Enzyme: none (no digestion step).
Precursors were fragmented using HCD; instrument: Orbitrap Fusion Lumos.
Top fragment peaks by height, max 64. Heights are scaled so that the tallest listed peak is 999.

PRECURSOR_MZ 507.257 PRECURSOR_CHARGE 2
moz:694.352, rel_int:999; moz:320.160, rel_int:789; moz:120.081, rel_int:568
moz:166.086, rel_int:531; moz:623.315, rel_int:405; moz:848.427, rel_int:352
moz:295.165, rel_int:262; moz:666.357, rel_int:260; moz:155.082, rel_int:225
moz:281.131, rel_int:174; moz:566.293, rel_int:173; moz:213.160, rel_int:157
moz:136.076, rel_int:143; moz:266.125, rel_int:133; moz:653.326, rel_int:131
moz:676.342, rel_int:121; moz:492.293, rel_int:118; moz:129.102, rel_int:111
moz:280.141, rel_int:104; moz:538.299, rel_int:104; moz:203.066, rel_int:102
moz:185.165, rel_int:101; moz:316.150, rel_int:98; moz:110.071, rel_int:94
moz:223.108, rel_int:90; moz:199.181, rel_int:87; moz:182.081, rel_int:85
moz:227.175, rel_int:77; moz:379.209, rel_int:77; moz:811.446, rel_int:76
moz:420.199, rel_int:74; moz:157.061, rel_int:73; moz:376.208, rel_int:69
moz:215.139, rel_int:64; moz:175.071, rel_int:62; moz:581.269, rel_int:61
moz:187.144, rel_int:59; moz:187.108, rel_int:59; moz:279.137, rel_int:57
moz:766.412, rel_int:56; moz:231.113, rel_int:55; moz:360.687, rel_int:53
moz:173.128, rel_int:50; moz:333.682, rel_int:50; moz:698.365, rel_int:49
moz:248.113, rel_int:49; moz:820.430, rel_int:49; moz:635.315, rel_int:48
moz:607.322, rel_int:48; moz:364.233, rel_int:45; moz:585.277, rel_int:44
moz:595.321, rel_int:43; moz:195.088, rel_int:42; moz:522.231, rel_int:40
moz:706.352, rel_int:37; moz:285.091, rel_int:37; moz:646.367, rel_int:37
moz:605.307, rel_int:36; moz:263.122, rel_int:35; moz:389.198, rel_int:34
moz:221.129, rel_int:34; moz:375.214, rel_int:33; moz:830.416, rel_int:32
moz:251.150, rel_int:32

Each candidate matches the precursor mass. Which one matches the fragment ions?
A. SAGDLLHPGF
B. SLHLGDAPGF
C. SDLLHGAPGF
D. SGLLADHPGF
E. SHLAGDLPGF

(C)
Match counts for b and y ions: 5 for A, 7 for B, 12 for C, 5 for D and 7 for E.

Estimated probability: 0.99
Ion assignments:
imm(H): 110.071
imm(F): 120.081
internal-PG: 155.082
y1: 166.086
a2: 175.071
internal-HG: 195.088
internal-LL-28: 199.181
b2: 203.066
y2: 223.108
internal-LL: 227.175
internal-LH: 251.150
internal-HGA: 266.125
b3: 316.150
y3: 320.160
internal-LLH: 364.233
internal-LHGA: 379.209
a5: 538.299
b5: 566.293
y6: 585.277
a6: 595.321
b6-18: 605.307
b6: 623.315
a7: 666.357
b7-18: 676.342
b7: 694.352
y7: 698.365
y8: 811.446
a9: 820.430
b9-18: 830.416
b9: 848.427